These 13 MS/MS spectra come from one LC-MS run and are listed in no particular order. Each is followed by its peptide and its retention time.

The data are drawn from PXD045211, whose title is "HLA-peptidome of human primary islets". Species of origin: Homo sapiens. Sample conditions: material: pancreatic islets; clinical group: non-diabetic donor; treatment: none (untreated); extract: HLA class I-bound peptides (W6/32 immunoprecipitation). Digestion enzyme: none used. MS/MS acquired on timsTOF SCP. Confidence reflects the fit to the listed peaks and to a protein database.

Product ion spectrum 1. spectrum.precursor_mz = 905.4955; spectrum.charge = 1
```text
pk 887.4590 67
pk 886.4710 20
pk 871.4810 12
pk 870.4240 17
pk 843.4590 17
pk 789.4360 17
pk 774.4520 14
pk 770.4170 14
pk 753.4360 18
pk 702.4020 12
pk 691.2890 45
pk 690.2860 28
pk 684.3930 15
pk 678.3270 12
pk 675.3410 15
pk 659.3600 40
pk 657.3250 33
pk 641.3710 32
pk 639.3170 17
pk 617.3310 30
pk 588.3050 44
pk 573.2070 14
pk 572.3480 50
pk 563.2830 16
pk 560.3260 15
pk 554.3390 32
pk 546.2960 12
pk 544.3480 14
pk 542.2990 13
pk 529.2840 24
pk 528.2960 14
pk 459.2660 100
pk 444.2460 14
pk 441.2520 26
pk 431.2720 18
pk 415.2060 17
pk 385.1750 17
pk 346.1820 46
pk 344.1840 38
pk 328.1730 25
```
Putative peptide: MTILLSEV
Est. probability: 0.90
Assignments: {"560.3260": "y5", "774.4520": "y7", "346.1820": "b3", "459.2660": "b4", "572.3480": "b5", "659.3600": "b6", "542.2990": "y5-H2O", "441.2520": "b4-H2O", "554.3390": "b5-H2O", "641.3710": "b6-H2O", "770.4170": "b7-H2O", "431.2720": "a4", "544.3480": "a5", "887.4590": "precursor-H2O"}
RT: 62.6 min

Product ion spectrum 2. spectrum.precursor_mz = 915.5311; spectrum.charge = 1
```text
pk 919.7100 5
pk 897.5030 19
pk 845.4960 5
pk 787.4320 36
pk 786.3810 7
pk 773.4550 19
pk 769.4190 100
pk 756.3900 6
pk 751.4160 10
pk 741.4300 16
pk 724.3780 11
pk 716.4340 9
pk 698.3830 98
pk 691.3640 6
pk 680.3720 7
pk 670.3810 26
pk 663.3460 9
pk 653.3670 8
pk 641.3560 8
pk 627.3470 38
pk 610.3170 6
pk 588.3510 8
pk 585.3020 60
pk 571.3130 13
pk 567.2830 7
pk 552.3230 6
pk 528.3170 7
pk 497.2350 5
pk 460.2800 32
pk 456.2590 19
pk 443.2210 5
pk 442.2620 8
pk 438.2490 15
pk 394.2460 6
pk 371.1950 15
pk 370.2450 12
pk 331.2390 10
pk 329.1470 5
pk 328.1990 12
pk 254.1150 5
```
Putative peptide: AAGKQELAK
Est. probability: 0.99
Assignments: {"331.2390": "y3", "460.2800": "y4", "716.4340": "y6", "773.4550": "y7", "328.1990": "b4", "456.2590": "b5", "585.3020": "b6", "698.3830": "b7", "769.4190": "b8", "442.2620": "y4-H2O", "571.3130": "y5-NH3", "438.2490": "b5-H2O", "567.2830": "b6-H2O", "680.3720": "b7-H2O", "751.4160": "b8-H2O", "741.4300": "a8", "371.1950": "int QEL", "443.2210": "int GKQE"}
RT: 11.4 min

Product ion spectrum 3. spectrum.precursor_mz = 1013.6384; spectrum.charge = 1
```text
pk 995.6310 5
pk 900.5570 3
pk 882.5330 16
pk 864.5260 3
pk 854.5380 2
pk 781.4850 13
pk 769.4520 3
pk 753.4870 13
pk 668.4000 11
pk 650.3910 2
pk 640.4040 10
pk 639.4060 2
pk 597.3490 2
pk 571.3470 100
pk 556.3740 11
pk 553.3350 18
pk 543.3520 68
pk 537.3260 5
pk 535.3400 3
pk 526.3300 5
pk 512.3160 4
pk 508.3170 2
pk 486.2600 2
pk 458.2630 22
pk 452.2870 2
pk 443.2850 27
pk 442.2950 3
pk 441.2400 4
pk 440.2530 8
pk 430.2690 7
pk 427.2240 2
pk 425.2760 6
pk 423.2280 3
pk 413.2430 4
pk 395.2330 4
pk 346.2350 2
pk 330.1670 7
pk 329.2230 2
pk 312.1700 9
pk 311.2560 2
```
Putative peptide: KLSEIPLTL
Est. probability: 0.99
Assignments: {"346.2350": "y3", "443.2850": "y4", "556.3740": "y5", "329.2230": "b3", "458.2630": "b4", "571.3470": "b5", "668.4000": "b6", "781.4850": "b7", "882.5330": "b8", "425.2760": "y4-H2O", "440.2530": "b4-H2O", "441.2400": "b4-NH3", "553.3350": "b5-H2O", "650.3910": "b6-H2O", "864.5260": "b8-H2O", "430.2690": "a4", "543.3520": "a5", "640.4040": "a6", "753.4870": "a7", "854.5380": "a8", "330.1670": "int LSE", "427.2240": "int SEIP"}
RT: 52.5 min

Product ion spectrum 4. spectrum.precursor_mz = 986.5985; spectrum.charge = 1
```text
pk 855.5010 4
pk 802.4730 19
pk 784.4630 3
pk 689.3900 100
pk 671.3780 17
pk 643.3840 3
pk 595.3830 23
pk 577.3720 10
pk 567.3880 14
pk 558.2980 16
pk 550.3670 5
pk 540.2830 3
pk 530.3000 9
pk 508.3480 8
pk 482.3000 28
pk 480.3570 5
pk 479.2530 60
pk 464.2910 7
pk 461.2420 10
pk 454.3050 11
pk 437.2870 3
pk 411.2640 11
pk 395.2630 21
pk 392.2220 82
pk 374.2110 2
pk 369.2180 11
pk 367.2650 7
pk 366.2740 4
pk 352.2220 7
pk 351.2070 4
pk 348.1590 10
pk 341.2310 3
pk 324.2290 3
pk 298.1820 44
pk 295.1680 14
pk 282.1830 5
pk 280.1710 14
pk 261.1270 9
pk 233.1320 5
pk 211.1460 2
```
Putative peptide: ALLPLSPYL
Est. probability: 0.99
Assignments: {"295.1680": "y2", "392.2220": "y3", "479.2530": "y4", "689.3900": "y6", "802.4730": "y7", "395.2630": "b4", "508.3480": "b5", "595.3830": "b6", "855.5010": "b8", "374.2110": "y3-H2O", "461.2420": "y4-H2O", "671.3780": "y6-H2O", "784.4630": "y7-H2O", "577.3720": "b6-H2O", "480.3570": "a5", "567.3880": "a6", "211.1460": "int LP", "233.1320": "int PY-CO", "261.1270": "int PY", "280.1710": "int PLS-H2O", "298.1820": "int PLS", "324.2290": "int LLP", "348.1590": "int SPY", "411.2640": "int LPLS", "558.2980": "int PLSPY"}
RT: 71.2 min

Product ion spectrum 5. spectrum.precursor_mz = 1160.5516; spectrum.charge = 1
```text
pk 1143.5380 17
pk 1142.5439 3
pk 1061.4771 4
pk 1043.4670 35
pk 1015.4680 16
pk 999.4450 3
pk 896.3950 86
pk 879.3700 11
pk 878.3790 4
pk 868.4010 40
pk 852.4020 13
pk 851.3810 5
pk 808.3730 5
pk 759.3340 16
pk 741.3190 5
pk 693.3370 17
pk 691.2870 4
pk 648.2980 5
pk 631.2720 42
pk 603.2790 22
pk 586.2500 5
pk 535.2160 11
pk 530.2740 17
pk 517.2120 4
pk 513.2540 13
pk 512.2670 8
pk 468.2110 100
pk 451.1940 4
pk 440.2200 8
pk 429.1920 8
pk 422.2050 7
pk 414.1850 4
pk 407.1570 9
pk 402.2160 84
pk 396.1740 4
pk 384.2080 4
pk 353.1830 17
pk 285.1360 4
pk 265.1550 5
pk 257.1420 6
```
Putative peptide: [-17.0265]-QLQDYQHFV
Est. probability: 0.99
Assignments: {"265.1550": "y2", "402.2160": "y3", "530.2740": "y4", "693.3370": "y5", "808.3730": "y6", "353.1830": "b3", "468.2110": "b4", "631.2720": "b5", "759.3340": "b6", "896.3950": "b7", "1043.4670": "b8", "384.2080": "y3-H2O", "512.2670": "y4-H2O", "513.2540": "y4-NH3", "741.3190": "b6-H2O", "878.3790": "b7-H2O", "879.3700": "b7-NH3", "440.2200": "a4", "603.2790": "a5", "868.4010": "a7", "1015.4680": "a8", "1142.5439": "precursor-H2O", "257.1420": "int HF-CO", "285.1360": "int HF", "407.1570": "int QDY", "429.1920": "int YQH", "535.2160": "int QDYQ"}
RT: 56.1 min

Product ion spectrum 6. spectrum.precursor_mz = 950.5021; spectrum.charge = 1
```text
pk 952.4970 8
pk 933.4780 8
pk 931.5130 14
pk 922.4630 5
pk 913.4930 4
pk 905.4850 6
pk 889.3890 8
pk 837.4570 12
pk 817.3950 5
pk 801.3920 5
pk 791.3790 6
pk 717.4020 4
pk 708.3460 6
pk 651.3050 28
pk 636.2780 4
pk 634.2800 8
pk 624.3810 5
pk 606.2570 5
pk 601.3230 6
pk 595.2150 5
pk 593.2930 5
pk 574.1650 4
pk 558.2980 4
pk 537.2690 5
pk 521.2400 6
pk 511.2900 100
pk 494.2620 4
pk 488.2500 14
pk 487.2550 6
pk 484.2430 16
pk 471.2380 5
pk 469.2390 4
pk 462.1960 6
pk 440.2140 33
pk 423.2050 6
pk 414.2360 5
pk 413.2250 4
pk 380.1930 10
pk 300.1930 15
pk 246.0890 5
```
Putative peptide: NPDIPNPAL
Est. probability: 0.99
Assignments: {"300.1930": "y3", "414.2360": "y4", "511.2900": "y5", "440.2140": "b4", "537.2690": "b5", "494.2620": "y5-NH3", "634.2800": "b6-NH3", "801.3920": "b8-H2O", "933.4780": "precursor-NH3", "380.1930": "int PNPA"}
RT: 44.7 min

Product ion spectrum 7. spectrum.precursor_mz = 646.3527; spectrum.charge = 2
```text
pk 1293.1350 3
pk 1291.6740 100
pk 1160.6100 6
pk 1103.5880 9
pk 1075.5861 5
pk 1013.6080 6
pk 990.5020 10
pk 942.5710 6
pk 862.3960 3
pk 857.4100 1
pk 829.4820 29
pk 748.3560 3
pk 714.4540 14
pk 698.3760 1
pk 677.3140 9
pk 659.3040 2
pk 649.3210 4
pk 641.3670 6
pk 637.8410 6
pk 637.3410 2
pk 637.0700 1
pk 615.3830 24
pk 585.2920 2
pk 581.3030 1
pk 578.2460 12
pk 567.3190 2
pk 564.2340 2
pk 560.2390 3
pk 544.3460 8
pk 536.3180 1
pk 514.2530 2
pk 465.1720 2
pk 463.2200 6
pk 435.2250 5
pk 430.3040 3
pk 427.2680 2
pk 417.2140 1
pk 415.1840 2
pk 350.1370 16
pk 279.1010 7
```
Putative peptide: YDALDVANKIGI
Est. probability: 0.99
Assignments: {"430.3040": "y4", "544.3460": "y5", "615.3830": "y6", "714.4540": "y7", "829.4820": "y8", "942.5710": "y9", "1013.6080": "y10", "279.1010": "b2", "350.1370": "b3", "463.2200": "b4", "578.2460": "b5", "677.3140": "b6", "748.3560": "b7", "862.3960": "b8", "990.5020": "b9", "1103.5880": "b10", "1160.6100": "b11", "560.2390": "b5-H2O", "659.3040": "b6-H2O", "435.2250": "a4", "649.3210": "a6", "1075.5861": "a10", "637.3410": "precursor-H2O^2+", "637.8410": "precursor-NH3^2+", "415.1840": "int DALD", "427.2680": "int ANKI"}
RT: 56.4 min

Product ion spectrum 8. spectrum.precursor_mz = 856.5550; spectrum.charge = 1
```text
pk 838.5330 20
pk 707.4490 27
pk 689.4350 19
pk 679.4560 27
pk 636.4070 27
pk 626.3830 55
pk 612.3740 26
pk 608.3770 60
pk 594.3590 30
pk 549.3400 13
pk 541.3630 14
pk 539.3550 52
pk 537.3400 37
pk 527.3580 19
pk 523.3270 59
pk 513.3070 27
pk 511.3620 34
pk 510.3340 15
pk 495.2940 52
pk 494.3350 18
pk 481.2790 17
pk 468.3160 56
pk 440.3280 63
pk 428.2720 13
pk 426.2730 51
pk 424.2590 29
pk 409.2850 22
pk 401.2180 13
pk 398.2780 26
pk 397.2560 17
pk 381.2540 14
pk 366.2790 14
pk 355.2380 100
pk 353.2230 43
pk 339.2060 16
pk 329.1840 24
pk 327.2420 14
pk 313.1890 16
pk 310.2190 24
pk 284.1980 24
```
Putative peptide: ALLGLASVI
Est. probability: 0.90
Close rivals: AILGGTIVI (0.10)
More than one peptide fits the precursor and some of the fragments.
Assignments, taking the likeliest candidate: {"355.2380": "b4", "468.3160": "b5", "539.3550": "b6", "626.3830": "b7", "608.3770": "b7-H2O", "707.4490": "b8-H2O", "327.2420": "a4", "440.3280": "a5", "511.3620": "a6", "838.5330": "precursor-H2O", "284.1980": "int LLG", "329.1840": "int GLAS"}
RT: 70.6 min

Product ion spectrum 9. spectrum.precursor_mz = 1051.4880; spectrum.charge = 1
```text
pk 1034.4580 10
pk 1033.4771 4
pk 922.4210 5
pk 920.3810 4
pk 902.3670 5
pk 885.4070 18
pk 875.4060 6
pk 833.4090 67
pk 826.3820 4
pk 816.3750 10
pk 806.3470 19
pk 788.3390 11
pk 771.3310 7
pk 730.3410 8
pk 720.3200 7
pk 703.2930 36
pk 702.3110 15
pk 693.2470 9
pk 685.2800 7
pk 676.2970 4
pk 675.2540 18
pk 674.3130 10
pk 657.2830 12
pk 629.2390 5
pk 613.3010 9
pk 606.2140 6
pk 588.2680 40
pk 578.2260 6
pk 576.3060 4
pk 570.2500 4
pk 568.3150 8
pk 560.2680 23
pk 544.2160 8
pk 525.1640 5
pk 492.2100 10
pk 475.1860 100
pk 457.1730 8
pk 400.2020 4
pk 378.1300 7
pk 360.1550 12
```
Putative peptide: SMPDFDLNL
Est. probability: 0.99
Assignments: {"833.4090": "y7", "578.2260": "b5", "693.2470": "b6", "806.3470": "b7", "920.3810": "b8", "816.3750": "y7-NH3", "675.2540": "b6-H2O", "788.3390": "b7-H2O", "902.3670": "b8-H2O", "1033.4771": "precursor-H2O", "1034.4580": "precursor-NH3", "360.1550": "int PDF", "378.1300": "int DFD", "475.1860": "int PDFD", "588.2680": "int PDFDL", "702.3110": "int PDFDLN"}
RT: 65.8 min

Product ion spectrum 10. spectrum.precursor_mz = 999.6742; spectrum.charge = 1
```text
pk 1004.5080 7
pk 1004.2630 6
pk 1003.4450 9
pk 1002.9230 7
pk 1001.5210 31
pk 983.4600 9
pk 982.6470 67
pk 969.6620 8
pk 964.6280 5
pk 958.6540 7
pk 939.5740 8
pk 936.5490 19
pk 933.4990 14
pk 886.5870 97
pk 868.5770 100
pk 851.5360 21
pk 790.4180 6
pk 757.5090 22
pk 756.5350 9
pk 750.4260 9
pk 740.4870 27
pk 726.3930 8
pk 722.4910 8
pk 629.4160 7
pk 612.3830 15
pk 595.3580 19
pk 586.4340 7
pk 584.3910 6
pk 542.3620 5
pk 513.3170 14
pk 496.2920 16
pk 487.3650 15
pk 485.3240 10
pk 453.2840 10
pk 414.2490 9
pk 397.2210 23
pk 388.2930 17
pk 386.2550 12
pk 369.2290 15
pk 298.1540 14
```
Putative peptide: SRAVVVKKI
Est. probability: 0.99
Assignments: {"388.2930": "y3", "487.3650": "y4", "586.4340": "y5", "756.5350": "y7", "414.2490": "b4", "513.3170": "b5", "612.3830": "b6", "740.4870": "b7", "868.5770": "b8", "397.2210": "b4-NH3", "496.2920": "b5-NH3", "595.3580": "b6-NH3", "851.5360": "b8-NH3", "386.2550": "a4", "485.3240": "a5", "584.3910": "a6", "982.6470": "precursor-NH3"}
RT: 5.6 min

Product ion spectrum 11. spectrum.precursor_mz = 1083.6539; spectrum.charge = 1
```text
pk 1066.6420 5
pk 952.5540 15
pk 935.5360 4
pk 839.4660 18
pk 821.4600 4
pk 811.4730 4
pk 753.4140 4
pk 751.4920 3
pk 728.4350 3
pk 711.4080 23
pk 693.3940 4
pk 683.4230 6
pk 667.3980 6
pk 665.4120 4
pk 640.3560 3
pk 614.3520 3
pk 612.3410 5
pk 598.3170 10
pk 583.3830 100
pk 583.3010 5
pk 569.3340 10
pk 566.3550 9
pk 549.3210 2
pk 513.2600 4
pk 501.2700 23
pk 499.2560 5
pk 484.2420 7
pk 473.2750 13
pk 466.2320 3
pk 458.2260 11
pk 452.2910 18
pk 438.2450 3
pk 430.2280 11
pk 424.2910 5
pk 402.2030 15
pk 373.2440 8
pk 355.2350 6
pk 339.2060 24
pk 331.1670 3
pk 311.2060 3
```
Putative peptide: AKSDVPIQLL
Est. probability: 0.95
Assignments: {"373.2440": "y3", "583.3830": "y5", "402.2030": "b4", "501.2700": "b5", "598.3170": "b6", "711.4080": "b7", "839.4660": "b8", "952.5540": "b9", "355.2350": "y3-H2O", "566.3550": "y5-NH3", "484.2420": "b5-NH3", "693.3940": "b7-H2O", "821.4600": "b8-H2O", "935.5360": "b9-NH3", "473.2750": "a5", "811.4730": "a8", "331.1670": "int KSD", "339.2060": "int PIQ", "430.2280": "int KSDV", "452.2910": "int PIQL"}
RT: 49.4 min

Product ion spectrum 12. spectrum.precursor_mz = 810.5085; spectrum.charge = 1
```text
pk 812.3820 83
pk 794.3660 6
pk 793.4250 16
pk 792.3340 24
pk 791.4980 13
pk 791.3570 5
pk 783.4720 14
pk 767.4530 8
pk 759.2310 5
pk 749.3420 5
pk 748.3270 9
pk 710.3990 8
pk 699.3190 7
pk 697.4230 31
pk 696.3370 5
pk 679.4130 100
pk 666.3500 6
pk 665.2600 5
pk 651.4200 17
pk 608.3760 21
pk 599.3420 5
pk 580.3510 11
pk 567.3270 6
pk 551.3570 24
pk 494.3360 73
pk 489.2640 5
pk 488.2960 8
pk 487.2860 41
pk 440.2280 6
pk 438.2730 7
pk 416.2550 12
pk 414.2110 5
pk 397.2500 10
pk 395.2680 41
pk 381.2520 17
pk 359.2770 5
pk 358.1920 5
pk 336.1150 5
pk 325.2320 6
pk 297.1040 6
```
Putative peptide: IPIAVGGAL
Est. probability: 0.99
Assignments: {"416.2550": "y5", "487.2860": "y6", "697.4230": "y8", "395.2680": "b4", "494.3360": "b5", "551.3570": "b6", "608.3760": "b7", "679.4130": "b8", "651.4200": "a8", "381.2520": "int PIAV", "438.2730": "int PIAVG", "488.2960": "y6 isotope"}
RT: 53.7 min

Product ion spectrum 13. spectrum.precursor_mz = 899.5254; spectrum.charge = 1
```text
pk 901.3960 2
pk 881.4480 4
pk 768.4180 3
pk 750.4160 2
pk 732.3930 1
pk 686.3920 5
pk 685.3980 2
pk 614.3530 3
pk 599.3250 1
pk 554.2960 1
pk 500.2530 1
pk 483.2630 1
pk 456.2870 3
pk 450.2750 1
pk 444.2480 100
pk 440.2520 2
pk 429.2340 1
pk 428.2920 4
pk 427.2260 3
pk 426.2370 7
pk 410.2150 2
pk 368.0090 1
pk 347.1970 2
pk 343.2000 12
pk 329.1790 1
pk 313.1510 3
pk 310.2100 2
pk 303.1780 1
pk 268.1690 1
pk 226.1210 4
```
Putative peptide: TIAGIPQSI
Est. probability: 0.99
Assignments: {"347.1970": "y3", "444.2480": "y4", "614.3530": "y6", "685.3980": "y7", "343.2000": "b4", "456.2870": "b5", "768.4180": "b8", "329.1790": "y3-H2O", "426.2370": "y4-H2O", "427.2260": "y4-NH3", "750.4160": "b8-H2O", "428.2920": "a5", "226.1210": "int PQ", "268.1690": "int GIP", "313.1510": "int PQS"}
RT: 49.6 min